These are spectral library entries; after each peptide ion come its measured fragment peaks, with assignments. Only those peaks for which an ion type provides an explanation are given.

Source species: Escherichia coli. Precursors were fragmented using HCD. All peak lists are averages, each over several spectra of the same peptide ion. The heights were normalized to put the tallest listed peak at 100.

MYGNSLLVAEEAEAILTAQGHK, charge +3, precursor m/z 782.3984
(102.055 18%) immonium E
(104.053 22%) immonium M
(129.102 15%) y1-H2O
(136.076 29%) immonium Y
(143.118 14%) internal VA-CO
(147.113 14%) y1
(171.113 20%) internal VA
(185.165 10%) internal LV-CO
(201.124 10%) internal SL
(213.159 11%) internal LV
(215.139 7%) internal LT
(267.116 100%) a2
(295.111 19%) b2
(341.192 10%) y3
(352.133 10%) b3
(429.192 12%) internal VAEE
(469.255 12%) y4
(540.289 21%) y5
(641.337 42%) y6
(754.421 55%) y7
(867.506 28%) y8
(938.546 26%) y9
(1067.584 22%) y10
(1138.616 17%) y11
(1267.659 11%) y12
(1396.714 12%) y13
(1467.742 21%) y14
(1566.828 8%) y15
Confidence: near certain, 99%

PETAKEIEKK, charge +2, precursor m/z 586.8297
(129.102 100%) y1-H2O
(130.087 39%) y1-NH3
(147.113 83%) y1
(199.108 56%) a2
(227.103 68%) b2
(275.208 48%) y2
(328.150 22%) b3
(473.784 24%) y8^2
(513.777 18%) b9^2
(517.336 14%) y4
(577.827 69%) precursor-H2O^2
(638.315 12%) b6-H2O
(646.372 16%) y5
(769.407 19%) b7
(774.470 20%) y6
(845.511 23%) y7
(898.450 51%) b8
(946.556 69%) y8
(1026.535 19%) b9
(1075.604 19%) y9
Confidence: near certain, 99%

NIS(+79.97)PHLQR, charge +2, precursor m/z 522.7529
(86.097 45%) immonium L/I
(110.072 24%) immonium H
(175.119 25%) y1
(200.139 31%) a2
(297.156 27%) b3-H3PO4
(303.177 10%) y2
(325.690 22%) y5^2
(360.201 100%) y6-H3PO4^2
(416.262 26%) y3
(416.743 14%) y7-H3PO4^2
(473.765 48%) precursor-H3PO4^2
(553.320 12%) y4
(650.373 50%) y5
(719.395 15%) y6-H3PO4
Confidence: near certain, 99%